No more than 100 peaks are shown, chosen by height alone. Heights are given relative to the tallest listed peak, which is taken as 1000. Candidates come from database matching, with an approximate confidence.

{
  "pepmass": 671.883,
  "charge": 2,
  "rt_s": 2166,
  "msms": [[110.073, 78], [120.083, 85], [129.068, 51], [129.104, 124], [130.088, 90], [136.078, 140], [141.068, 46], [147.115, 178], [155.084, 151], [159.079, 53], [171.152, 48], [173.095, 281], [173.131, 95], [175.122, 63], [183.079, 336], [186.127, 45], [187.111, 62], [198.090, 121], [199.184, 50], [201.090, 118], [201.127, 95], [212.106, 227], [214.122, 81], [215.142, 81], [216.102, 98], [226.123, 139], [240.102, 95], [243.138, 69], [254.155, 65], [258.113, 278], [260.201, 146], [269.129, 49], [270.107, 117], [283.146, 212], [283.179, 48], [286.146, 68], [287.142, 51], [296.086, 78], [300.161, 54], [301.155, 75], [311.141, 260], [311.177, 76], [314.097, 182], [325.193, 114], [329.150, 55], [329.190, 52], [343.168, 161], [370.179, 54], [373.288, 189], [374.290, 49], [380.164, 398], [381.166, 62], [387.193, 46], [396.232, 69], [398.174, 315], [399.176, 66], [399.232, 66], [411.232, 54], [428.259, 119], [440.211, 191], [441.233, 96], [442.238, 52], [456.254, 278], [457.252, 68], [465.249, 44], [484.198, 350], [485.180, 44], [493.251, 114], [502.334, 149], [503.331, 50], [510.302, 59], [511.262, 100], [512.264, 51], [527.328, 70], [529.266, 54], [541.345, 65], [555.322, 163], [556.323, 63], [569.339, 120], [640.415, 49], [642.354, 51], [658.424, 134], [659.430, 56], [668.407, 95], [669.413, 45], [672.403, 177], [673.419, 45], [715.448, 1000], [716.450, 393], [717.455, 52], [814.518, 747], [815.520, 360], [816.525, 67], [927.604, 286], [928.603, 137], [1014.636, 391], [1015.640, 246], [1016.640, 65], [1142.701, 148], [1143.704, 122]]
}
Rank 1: EAGASLVGGVELIK (firm)
Modified residues: none
Monoisotopic mass: 1341.7504 Da
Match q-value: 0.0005
Source protein: Large ribosomal subunit protein uL1m (mRpL1, Q9VHT5)
Organism: Drosophila melanogaster
Neutral mass: 1341.751 Da
Assigned peaks: y1 147.115, y2 260.201, y3 373.288, y4 502.334, y6 658.424, y7 715.448, y8 814.518, y9 927.604, y10 1014.636, y12 1142.701, b2 201.090, b3 258.113, b4 329.150, b6 529.266, y1-H2O 129.104, y1-NH3 130.088, y6-H2O 640.415, b2-H2O 183.079, b3-H2O 240.102, b4-H2O 311.141, b5-H2O 398.174, b6-H2O 511.262, a2 173.095, a4 301.155, internal AG 129.068, internal AS-H2O 141.068, internal AS 159.079, internal SL-CO 173.131, internal GAS-H2O 198.090, internal SL 201.127, internal VGG 214.122, internal EL-CO 215.142, internal GAS 216.102, internal EL 243.138, internal GVE 286.146, internal AGAS 287.142, internal GASL 329.190, internal GGVE 343.168, internal GVEL 399.232, y3 M+1 374.290, b5-H2O M+1 399.176, b6-H2O M+1 512.264, y6 M+1 659.430, y7 M+1 716.450, y7 M+2 717.455, y8 M+1 815.520, y8 M+2 816.525, y9 M+1 928.603, y10 M+1 1015.640, y10 M+2 1016.640, y12 M+1 1143.704

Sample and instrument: Species: Drosophila melanogaster. The study asks how the ER protein Gore-tex/Osiris23 (Gox) drives nanopore formation in Drosophila olfactory hair cuticle through ER-phagy and endocytosis. Affinity purification mass spectrometry of tagged Gox expressed in S2 cells was used to find interacting proteins, and a PTM analysis mapped Gox ubiquitination sites. Sample details: strain: Schneider 2 (S2) cells; material: cultured cells; medium: Sf-900II serum-free medium. The digest was prepared with trypsin.